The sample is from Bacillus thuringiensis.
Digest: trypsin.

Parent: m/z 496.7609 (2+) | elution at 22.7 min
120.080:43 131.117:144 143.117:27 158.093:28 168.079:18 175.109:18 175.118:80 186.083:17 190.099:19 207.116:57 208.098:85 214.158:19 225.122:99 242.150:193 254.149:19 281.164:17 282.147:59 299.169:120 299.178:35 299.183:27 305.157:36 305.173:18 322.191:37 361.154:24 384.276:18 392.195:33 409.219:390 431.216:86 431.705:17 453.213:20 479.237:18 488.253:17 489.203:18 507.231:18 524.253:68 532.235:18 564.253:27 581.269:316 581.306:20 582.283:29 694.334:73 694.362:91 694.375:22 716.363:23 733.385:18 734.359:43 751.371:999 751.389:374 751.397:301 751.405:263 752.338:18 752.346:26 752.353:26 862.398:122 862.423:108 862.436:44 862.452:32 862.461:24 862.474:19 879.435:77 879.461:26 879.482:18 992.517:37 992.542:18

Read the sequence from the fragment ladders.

In neutral form, the 2+ precursor at m/z 496.7609 has a mass of 991.507 Da.

Series: y; read from: C-terminus; start: water plus a proton (19.018):
y1 175.118: +156.100 = R
y2 322.191: +147.073 = F
y3 409.219: +87.028 = S
y4 524.253: +115.034 = D
y5 581.269: +57.016 = G
y6 694.362: +113.093 = L/I
y7 751.371: +57.009 = G
y8 879.435: +128.064 = Q
What remains between the final y ion and the whole peptide (MH+)? 113.08 = L/I

b ladder as read from the N-terminus, with a proton (1.007) as the base:
b2 242.150: +241.143 = a gap (could be L/I + Q, in either order)
b3 299.169: +57.019 = G

Matched peptide: LQGLGDSFR. Calculated mass: 991.509 Da. These steps cannot tell L from I.

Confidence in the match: 99%
Matched peaks: 120.080 imm. F; 158.093 y1-NH3; 175.118 y1; 214.158 a2; 225.122 b2-NH3; 242.150 b2; 281.164 b3-H2O; 282.147 b3-NH3; 299.169 b3; 305.157 y2-NH3; 322.191 y2; 392.195 y3-NH3; 409.219 y3; 431.216 y8-H2O++; 431.705 y8-NH3++; 488.253 prec-NH3++; 524.253 y4; 581.269 y5; 694.362 y6; 734.359 y7-NH3; 751.371 y7; 862.398 y8-NH3; 879.435 y8; 992.517 prec